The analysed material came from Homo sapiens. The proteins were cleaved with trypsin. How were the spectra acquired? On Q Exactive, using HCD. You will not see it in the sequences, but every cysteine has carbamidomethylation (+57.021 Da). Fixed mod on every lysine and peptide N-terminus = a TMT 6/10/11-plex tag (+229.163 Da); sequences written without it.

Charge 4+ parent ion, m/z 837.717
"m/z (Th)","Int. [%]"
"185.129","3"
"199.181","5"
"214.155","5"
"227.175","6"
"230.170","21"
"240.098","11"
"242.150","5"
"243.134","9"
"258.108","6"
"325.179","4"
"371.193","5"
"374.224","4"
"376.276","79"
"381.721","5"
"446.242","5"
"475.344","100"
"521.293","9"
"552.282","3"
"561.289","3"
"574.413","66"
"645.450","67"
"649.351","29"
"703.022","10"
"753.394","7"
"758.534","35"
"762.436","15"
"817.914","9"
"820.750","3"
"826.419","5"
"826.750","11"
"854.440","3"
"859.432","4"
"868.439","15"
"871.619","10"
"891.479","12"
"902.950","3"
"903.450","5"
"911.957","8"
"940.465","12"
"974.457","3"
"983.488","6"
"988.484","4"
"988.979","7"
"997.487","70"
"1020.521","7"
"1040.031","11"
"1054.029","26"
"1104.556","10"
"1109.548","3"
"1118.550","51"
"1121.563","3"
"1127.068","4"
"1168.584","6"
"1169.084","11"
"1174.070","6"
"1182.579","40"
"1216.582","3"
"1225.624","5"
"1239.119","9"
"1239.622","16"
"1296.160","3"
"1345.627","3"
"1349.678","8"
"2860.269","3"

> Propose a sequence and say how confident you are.
1. SGFQIEETIDRETSGNLEQLLLAVVK	near certain, 99%

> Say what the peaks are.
[(475.34, "y2"), (376.28, "y1"), (997.49, "b16^2+"), (645.45, "y4"), (574.41, "y3"), (1118.55, "b18^2+"), (1182.58, "b19^2+"), (758.53, "y5"), (649.35, "b4"), (1054.03, "b17^2+"), (230.17, "cleaved tag"), (1239.62, "b20^2+ isotope"), (762.44, "b5"), (868.44, "b13^2+"), (891.48, "b6"), (940.47, "b15^2+"), (240.10, "int. EQ-H2O"), (871.62, "y6"), (521.29, "b3"), (243.13, "int. IE"), (817.91, "b12^2+"), (1239.12, "b20^2+"), (1349.68, "b10"), (911.96, "b14^2+"), (1020.52, "b7"), (753.39, "b11^2+"), (988.98, "b16-NH3^2+"), (227.18, "int. LL"), (258.11, "int. EQ"), (1174.07, "b19-NH3^2+"), (371.19, "int. QIE"), (199.18, "int. LL-CO"), (242.15, "int. QI"), (214.16, "int. QI-CO"), (446.24, "int. GFQI"), (903.45, "b14-NH3^2+"), (988.48, "b16-H2O^2+"), (859.43, "b13-H2O^2+"), (374.22, "b2"), (902.95, "b14-H2O^2+"), (1109.55, "b18-H2O^2+"), (185.13, "int. LA"), (1121.56, "b8")]

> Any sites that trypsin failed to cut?
Yes: after R11 (1 in all).